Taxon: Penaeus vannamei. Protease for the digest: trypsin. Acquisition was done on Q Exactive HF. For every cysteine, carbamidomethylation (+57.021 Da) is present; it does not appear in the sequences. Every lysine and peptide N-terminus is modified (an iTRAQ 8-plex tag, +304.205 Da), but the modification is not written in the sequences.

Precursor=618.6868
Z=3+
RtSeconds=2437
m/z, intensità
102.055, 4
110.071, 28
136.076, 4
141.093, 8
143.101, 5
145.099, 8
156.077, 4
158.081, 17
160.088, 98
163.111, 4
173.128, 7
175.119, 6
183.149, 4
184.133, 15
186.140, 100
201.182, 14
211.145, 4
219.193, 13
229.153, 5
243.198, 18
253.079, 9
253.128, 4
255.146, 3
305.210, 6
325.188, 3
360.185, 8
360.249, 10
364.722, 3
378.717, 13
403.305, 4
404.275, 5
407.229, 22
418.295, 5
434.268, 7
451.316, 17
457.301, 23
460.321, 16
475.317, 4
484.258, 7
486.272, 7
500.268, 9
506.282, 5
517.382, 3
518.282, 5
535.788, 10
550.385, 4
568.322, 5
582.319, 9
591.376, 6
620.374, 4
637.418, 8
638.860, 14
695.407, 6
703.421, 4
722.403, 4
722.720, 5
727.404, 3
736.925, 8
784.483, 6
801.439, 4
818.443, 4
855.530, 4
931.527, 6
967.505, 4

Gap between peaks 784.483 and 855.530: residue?
Gap: 71.047 | Match: alanine (A) | Residue mass: 71.037

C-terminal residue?
Lysine (K).

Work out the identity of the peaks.
451.32 [y1 +K], 550.39 [y2 +V], 637.42 [y3 +S], 784.48 [y4 +F], 855.53 [y5 +A], 506.28 [b3 +GSG], 378.72 [b5^2 +LH], 407.23 [b6^2 +G], 500.27 [b7^2 +W], 535.79 [b8^2 +A], 110.07 [immonium H], 305.21 [intact tag]

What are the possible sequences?
GSGLHGWAFSVK, probability 99%

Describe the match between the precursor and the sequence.
The m/z should be 618.6876 in theory, so the error is -1.3 ppm.